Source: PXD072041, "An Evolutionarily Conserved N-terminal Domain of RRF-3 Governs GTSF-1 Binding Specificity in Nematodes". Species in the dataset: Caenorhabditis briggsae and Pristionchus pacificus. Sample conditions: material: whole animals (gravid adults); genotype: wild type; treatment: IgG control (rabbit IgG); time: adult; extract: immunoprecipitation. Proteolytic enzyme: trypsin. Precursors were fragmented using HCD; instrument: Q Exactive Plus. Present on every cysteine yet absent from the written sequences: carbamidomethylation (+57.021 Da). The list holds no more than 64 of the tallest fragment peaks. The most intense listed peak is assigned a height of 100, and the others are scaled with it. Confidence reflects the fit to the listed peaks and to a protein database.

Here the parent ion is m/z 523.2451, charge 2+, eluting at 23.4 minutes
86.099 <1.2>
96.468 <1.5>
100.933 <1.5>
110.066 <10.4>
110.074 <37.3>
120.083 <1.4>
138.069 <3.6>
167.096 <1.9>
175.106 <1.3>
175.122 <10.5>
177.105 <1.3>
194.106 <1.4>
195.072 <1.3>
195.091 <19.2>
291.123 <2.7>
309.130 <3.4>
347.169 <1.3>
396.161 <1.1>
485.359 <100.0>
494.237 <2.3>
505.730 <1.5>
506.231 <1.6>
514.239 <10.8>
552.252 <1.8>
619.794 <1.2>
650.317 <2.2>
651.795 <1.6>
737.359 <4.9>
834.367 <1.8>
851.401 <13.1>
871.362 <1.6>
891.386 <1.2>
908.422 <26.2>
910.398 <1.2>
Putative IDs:
- HGNSGVFGDR, probability 99%
Formula: C43H64N16O15 | Error: +1.9 ppm | Bonds covered: 7 of 9 | Taxon: Pristionchus pacificus | Residues whose order the peaks leave open: G5-V6, G8-D9
Ion assignments: 175.122: y1, 347.169: y3, 494.237: y4, 650.317: y6, 737.359: y7, 851.401: y8, 908.422: y9, 195.091: b2, 309.130: b3, 396.161: b4, 552.252: b6, 871.362: b9, 834.367: y8-NH3, 891.386: y9-NH3, 291.123: b3-H2O, 514.239: precursor-H2O++, 120.083: F immonium